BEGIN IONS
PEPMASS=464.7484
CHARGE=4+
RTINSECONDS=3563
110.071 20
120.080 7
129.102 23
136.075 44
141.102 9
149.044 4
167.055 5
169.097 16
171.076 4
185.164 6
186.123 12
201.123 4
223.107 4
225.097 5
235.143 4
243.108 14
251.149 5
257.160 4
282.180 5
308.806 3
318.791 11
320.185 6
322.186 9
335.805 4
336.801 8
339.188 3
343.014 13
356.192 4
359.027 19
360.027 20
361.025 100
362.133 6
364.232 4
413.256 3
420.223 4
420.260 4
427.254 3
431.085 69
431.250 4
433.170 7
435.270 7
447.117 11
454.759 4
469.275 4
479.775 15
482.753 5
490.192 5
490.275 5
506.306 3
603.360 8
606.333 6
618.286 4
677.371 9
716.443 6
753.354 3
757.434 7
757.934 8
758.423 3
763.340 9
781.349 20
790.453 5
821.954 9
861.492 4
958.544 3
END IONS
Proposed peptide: ESYAGKYVPAIAHLIHS, almost certain
Calculated mass: 1854.9628 Da; Precursor error: +0.9 ppm; Bond coverage: 8 of 16; From protein: Probable serine carboxypeptidase CPVL (CPVL, Q9H3G5); Taxon: Homo sapiens
Peak annotations:
136.075,Y immonium
781.349,b7-H2O
110.071,H immonium
479.775,y9++
243.108,y2
322.186,internal IAH
677.371,y6
603.360,internal PAIAHL
433.170,b4-H2O
435.270,internal IAHL
606.333,y5
362.133,b3-H2O
320.185,y9+++
490.192,b5-H2O
282.180,internal PAI
490.275,internal PAIAH
790.453,y7
225.097,y2-H2O
235.143,y4++
431.250,y8++
469.275,y4
356.192,y3
420.223,internal YAGK
364.232,internal HLI
257.160,internal AGK
861.492,y8
618.286,b6-H2O
958.544,y9
339.188,y6++

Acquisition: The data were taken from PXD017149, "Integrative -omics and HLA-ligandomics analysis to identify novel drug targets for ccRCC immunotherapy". Sample: Homo sapiens. Sample details: material: tumor tissue; clinical group: clear cell renal cell carcinoma; extract: HLA class II peptides (Tü39 and L243 immunoprecipitation). Protease treatment was omitted before the peptides were measured. Mass spectrometer LTQ Orbitrap, fragmentation HCD.